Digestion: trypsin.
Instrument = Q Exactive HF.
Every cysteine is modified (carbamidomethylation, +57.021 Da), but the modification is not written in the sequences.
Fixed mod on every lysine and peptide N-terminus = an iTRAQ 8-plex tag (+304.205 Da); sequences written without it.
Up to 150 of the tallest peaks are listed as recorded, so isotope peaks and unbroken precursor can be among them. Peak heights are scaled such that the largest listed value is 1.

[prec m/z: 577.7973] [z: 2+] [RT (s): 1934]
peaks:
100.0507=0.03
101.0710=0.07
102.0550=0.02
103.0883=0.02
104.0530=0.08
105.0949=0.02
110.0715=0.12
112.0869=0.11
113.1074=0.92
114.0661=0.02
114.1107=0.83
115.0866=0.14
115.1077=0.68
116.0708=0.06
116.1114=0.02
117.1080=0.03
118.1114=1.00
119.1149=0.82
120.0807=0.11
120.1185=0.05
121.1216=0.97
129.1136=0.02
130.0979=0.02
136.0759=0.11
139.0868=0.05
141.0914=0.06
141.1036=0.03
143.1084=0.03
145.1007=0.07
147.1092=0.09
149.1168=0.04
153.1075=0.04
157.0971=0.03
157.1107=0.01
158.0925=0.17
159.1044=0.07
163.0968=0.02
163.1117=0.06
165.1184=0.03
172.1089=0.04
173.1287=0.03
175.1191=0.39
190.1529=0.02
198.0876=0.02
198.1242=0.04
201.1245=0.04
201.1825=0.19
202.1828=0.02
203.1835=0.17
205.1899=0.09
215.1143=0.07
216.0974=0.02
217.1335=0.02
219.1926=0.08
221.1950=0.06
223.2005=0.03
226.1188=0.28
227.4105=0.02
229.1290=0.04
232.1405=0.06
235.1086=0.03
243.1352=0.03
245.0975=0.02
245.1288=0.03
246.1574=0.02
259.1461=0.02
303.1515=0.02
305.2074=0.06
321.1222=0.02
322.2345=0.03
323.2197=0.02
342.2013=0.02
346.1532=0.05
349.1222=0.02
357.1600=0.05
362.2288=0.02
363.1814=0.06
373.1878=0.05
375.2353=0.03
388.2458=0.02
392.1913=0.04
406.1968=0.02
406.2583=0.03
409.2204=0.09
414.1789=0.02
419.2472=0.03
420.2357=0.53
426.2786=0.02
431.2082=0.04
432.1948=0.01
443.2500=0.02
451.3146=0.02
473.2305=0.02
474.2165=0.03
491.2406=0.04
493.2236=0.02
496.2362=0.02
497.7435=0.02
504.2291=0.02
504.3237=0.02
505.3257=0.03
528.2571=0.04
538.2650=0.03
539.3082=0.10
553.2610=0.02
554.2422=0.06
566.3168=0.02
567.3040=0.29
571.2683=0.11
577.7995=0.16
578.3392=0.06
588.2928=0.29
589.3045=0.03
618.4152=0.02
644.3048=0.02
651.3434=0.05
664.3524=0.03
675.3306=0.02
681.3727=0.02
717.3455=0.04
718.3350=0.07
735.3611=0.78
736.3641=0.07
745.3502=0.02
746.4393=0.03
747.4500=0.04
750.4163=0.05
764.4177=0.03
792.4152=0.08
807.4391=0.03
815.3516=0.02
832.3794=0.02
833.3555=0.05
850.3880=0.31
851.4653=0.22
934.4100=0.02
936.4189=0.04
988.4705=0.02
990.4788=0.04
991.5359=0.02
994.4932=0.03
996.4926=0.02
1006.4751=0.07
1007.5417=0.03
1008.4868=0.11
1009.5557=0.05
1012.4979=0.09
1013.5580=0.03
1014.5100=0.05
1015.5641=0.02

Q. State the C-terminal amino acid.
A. Arginine, symbol R.

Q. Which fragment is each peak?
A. 175.1191 [y1 +R], 232.1405 [y2 +G], 363.1814 [y3 +M], 491.2406 [y4 +Q], 588.2928 [y5 +P], 735.3611 [y6 +F], 420.2357 [b1 +D], 567.3040 [b2 +F], 792.4152 [b4 +PQ], 158.0925 [y1-NH3], 215.1143 [y2-NH3], 346.1532 [y3-NH3], 473.2305 [y4-H2O], 474.2165 [y4-NH3], 571.2683 [y5-NH3], 718.3350 [y6-NH3], 539.3082 [a2], 577.7995 [precursor^2], 198.1242 [PQ-CO internal], 217.1335 [FP-CO internal], 226.1188 [PQ internal], 245.1288 [FP internal], 357.1600 [PQM internal], 373.1878 [FPQ internal], 414.1789 [PQMG internal], 504.2291 [FPQM internal], 101.0710 [Q immonium], 104.0530 [M immonium], 112.0869 [R-NH3 immonium], 129.1136 [R immonium], 113.1074 [reporter], 114.1107 [reporter], 115.1077 [reporter], 116.1114 [reporter], 117.1080 [reporter], 118.1114 [reporter], 119.1149 [reporter], 120.1185 [reporter], 121.1216 [reporter], 736.3641 [y6+i]

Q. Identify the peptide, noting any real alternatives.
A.
- DFPQMGR 99%

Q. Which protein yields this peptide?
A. G1 to S phase transition 1 (GSPT1, A0A452DZN0), residues 609 to 615; number of other genes with the same peptide: 5.

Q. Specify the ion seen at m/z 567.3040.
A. The peak at m/z 567.3040 is the ion b2, which here means the first 2 residues (DF), charge 1+.

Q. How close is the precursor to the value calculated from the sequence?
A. The calculated m/z equals 577.8001; accordingly, the error equals -4.9 ppm.

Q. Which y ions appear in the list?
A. y1, y2, y3, y4, y5 and y6.